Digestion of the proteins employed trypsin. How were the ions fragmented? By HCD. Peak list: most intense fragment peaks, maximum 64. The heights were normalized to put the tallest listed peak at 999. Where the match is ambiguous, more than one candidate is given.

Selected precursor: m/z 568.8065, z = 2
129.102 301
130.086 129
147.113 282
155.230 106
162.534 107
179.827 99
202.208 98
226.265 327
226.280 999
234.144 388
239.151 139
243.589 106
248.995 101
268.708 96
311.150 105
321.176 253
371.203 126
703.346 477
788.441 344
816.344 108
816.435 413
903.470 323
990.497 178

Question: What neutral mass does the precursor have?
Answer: It comes to 1135.598 Da, via (m/z − 1.00728) × 2.

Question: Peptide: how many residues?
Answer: The peptide is 10 residues long.

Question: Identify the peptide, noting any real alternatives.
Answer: VRDFQGISSK
Probability: 0.99
Other candidates: none in contention

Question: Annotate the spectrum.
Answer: 129.102: y1-H2O | 130.086: y1-NH3 | 147.113: y1 | 234.144: y2 | 239.151: b2-NH3 | 321.176: y3 | 371.203: b3 | 703.346: b6 | 788.441: a7 | 816.435: b7 | 903.470: b8 | 990.497: b9